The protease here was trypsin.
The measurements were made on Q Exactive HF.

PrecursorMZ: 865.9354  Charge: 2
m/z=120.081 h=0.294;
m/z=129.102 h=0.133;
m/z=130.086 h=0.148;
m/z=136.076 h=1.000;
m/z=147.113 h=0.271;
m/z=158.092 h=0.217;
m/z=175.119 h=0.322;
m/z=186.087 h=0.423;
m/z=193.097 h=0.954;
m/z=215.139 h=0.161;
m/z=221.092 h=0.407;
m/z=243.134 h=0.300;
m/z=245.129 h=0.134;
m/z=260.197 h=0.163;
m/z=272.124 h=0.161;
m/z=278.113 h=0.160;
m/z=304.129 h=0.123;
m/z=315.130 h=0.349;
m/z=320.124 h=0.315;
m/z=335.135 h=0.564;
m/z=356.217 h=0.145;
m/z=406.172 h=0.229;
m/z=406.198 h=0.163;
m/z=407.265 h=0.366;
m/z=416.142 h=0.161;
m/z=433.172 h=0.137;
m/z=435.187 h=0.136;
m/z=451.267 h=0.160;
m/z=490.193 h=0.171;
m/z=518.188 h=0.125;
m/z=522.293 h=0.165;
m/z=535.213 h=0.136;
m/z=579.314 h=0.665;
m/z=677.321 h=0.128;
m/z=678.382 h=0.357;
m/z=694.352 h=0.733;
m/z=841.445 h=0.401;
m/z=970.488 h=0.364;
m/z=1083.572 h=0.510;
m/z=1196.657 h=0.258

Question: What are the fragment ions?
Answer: F immonium = 120.081; y1-H2O = 129.102; y1-NH3 = 130.086; Y immonium = 136.076; y1 = 147.113; int(NA-CO) = 158.092; int(NA) = 186.087; a2 = 193.097; int(EI-CO) = 215.139; b2 = 221.092; int(EI) = 243.134; y2 = 260.197; int(VGD) = 272.124; int(YN) = 278.113; int(NAE) = 315.130; int(GDF) = 320.124; b3 = 335.135; int(EII) = 356.217; b4 = 406.172; int(IEY) = 406.198; y3 = 407.265; int(YVGD) = 435.187; b5-NH3 = 518.188; y4 = 522.293; b5 = 535.213; y5 = 579.314; y6 = 678.382; y7 = 841.445; y8 = 970.488; y9 = 1083.572; y10 = 1196.657

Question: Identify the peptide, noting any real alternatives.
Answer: {"GYNAEIIEYVGDFIK": "99%"}

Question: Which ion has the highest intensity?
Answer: m/z: 136.076 | Ion: Y immonium | Description: the immonium ion of tyrosine